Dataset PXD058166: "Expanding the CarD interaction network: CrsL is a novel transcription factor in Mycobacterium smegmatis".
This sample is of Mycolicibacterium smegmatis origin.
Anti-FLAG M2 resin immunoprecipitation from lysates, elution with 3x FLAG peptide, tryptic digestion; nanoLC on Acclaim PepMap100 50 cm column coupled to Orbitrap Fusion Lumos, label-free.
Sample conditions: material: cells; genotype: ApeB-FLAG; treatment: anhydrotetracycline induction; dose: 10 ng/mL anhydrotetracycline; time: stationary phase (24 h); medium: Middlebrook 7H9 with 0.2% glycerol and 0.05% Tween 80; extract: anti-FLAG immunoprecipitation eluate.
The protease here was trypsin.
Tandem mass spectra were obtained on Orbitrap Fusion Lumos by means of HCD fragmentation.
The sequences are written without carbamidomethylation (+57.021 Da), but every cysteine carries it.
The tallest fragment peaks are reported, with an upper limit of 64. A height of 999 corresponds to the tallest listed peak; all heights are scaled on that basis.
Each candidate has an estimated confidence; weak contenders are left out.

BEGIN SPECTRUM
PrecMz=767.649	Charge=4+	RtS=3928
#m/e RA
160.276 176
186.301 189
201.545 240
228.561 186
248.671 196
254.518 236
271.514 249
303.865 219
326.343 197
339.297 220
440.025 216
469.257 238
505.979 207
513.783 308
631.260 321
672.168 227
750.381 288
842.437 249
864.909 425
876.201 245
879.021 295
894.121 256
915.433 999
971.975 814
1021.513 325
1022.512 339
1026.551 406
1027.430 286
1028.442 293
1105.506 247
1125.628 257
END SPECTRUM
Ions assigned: 1021.513 -> y8+, 750.381 -> y12++, 864.909 -> y14++ +ND, 915.433 -> y15++ +T, 971.975 -> y16++ +L, 842.437 -> b7+, 1026.551 -> b9+ +LA, 513.783 -> b9++, 1125.628 -> b10+ +V, 1105.506 -> y9-NH3+, 469.257 -> b8-H2O++, 1022.512 -> y8+ isotope
Peptide: QLRDELSLAVLTNDIYTTEDADFLRR
Confidence: high, 90%
PTMs: none; Theoretical neutral mass: 3066.5622 Da; Intensity explained: 52%; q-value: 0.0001; Protein match: Urease accessory protein UreG (ureG, I7GA30); Protein positions: 49-74; Organism: Mycolicibacterium smegmatis; Neutral mass: 3066.567 Da